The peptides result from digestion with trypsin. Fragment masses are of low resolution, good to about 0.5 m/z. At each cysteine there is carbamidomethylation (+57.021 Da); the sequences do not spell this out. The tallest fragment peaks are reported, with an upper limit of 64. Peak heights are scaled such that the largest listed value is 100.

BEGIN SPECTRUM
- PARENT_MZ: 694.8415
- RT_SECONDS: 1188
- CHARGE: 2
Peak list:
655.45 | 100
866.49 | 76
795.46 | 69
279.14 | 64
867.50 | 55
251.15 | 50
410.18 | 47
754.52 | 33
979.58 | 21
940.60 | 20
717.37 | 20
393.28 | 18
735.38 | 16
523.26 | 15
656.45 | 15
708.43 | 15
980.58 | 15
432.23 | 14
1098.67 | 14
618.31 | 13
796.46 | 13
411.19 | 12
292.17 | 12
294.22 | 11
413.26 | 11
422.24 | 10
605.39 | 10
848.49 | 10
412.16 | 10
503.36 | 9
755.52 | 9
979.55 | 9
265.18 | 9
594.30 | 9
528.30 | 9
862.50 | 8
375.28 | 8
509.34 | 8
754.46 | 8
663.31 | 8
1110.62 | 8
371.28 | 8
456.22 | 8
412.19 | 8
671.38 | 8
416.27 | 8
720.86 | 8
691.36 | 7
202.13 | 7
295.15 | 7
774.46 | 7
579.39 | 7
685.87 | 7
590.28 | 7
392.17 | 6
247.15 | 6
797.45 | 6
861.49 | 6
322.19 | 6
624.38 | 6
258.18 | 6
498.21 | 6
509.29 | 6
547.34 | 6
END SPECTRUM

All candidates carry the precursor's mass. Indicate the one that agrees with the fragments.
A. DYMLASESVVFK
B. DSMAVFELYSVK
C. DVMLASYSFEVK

Best fit: A
Matched b and y ions stand at 12 for A, 2 for B and 2 for C.

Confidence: 99%
What each peak is:
866.49: y8
795.46: y7
279.14: b2
867.50: y8 iso1
251.15: a2
410.18: b3
979.58: y9
393.28: y3
523.26: b4
708.43: y6
980.58: y9 iso1
796.46: y7 iso1
411.19: b3 iso1
294.22: y2
848.49: y8-H2O
594.30: b5
375.28: y3-H2O
663.31: b6-H2O
1110.62: y10
691.36: y6-NH3
579.39: y5
685.87: parent-H2O++
392.17: b3-H2O